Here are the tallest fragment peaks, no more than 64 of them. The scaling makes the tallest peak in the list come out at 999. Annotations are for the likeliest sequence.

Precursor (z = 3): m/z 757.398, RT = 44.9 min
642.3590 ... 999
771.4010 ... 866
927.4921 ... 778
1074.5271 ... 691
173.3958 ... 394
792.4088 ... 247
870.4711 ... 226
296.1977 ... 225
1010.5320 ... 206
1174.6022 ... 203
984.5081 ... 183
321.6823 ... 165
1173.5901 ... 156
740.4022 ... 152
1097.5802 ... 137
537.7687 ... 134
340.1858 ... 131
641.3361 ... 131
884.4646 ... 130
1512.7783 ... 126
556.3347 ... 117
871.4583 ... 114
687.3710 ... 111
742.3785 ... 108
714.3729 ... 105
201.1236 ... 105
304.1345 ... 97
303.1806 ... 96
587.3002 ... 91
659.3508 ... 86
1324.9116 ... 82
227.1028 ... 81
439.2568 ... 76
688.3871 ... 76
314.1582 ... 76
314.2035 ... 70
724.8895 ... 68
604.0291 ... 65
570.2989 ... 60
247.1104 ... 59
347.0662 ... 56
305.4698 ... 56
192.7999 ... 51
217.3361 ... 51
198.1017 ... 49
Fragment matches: 303.1806 (y2 +QR) | 642.3590 (y5 +PEI) | 321.6823 (y5++) | 771.4010 (y6 +E) | 870.4711 (y7 +V) | 927.4921 (y8 +G) | 1074.5271 (y9 +M[+15.9949]) | 537.7687 (y9++) | 1173.5901 (y10 +V) | 587.3002 (y10++) | 1512.7783 (y13 +PEI) | 792.4088 (y14++ +A) | 201.1236 (b2 +VT) | 314.2035 (b3 +I) | 556.3347 (b5 +LE) | 687.3710 (b6 +M) | 984.5081 (b9 +APE) | 1097.5802 (b10 +I) | 1010.5320 (y9-CH4SO) | 296.1977 (b3-H2O) | 740.4022 (b7-H2O) | 227.1028 (int(PE)) | 247.1104 (int(VM[+15.9949])) | 304.1345 (int(VM[+15.9949]G)) | 340.1858 (int(PEI)) | 439.2568 (int(PEIV)) | 1174.6022 (y10 M+1)
Interpretation: VTILEMAPEIVM[+15.9949]GVEPEIQR - firm
Calculated mass: 2269.1698 Da | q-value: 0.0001 | Source protein: Dihydrolipoyl dehydrogenase (pdhD1, A0A0D8FUU0) | Position in protein: 203-222 | Protein's organism: Ferrimicrobium acidiphilum | Neutral mass: 2269.172 Da | Stretches of unproven order: V1-T2, L4-E5, P8-E9, P16-I18, Q19-R20

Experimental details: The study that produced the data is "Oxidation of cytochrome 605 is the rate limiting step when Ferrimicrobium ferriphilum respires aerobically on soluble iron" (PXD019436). The origin of the sample is Ferrimicrobium acidiphilum DSM 19497. Cells lysed in 1% SDS with sonication, reduced with TCEP, alkylated with iodoacetamide, chloroform-methanol precipitated, trypsin digested, SepPak cleaned, basic reverse phase fractionated into 12 fractions; nano C18 LC on Orbitrap Fusion, DDA HCD. Experimental condition: run type: fraction series; strain: DSM 19497; material: cells; fraction: basic reverse phase fraction 11. Proteins were digested with trypsin. Data were collected with HCD fragmentation on Orbitrap Fusion.